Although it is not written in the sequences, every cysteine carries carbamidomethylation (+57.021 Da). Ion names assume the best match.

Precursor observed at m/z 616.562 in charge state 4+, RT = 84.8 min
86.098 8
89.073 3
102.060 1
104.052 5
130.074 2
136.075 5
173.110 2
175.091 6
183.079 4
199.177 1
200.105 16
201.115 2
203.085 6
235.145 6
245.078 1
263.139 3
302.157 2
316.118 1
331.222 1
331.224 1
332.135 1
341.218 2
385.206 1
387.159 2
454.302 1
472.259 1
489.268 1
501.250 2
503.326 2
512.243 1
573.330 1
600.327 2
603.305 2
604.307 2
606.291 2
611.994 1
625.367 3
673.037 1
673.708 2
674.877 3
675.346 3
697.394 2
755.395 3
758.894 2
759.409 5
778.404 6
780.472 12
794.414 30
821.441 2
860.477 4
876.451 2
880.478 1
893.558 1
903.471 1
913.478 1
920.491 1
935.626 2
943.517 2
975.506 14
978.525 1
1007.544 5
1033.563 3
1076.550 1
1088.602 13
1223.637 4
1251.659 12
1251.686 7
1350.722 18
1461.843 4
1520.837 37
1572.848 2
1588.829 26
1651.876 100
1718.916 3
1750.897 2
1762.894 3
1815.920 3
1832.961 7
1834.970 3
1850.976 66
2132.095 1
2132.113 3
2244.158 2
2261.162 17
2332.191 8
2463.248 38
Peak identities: 331.222 = y2+, 674.877 = y11++, 1461.843 = y12+, 1718.916 = y14+, 1832.961 = y15+, 673.037 = y17+++, 2132.113 = y18+, 2261.162 = y19+, 2332.191 = y20+, 203.085 = b2+, 1572.848 = y13-NH3+, 1815.920 = y15-NH3+, 2244.158 = y19-NH3+, 175.091 = a2+, 2463.248 = precursor+, 86.098 = immonium L/I, 104.052 = immonium M, 136.075 = immonium Y
Possible sequences:
1. MAEDALNEQLEKAQAYIVDRR: strong, 90%
Mods: none | Formula: C104H171N31O36S | Monoisotopic mass: 2462.2224 Da | Share of listed intensity explained: 21% | Cleavages seen: 9 of 20 | Protein: DNA-directed RNA polymerase subunit beta (rpoB, Q3K5Y1) | Position in protein: 1019-1039 | Species: Pseudomonas fluorescens

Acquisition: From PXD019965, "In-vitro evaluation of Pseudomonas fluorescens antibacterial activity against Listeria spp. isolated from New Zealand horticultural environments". organism=Pseudomonas fluorescens. Sample details: material: cells; medium: BHI broth; time: 24 h growth; extract: whole-cell lysate, tryptic digest. Enzymatic digestion was performed using trypsin. The experiment used TripleTOF 6600 as its mass spectrometer.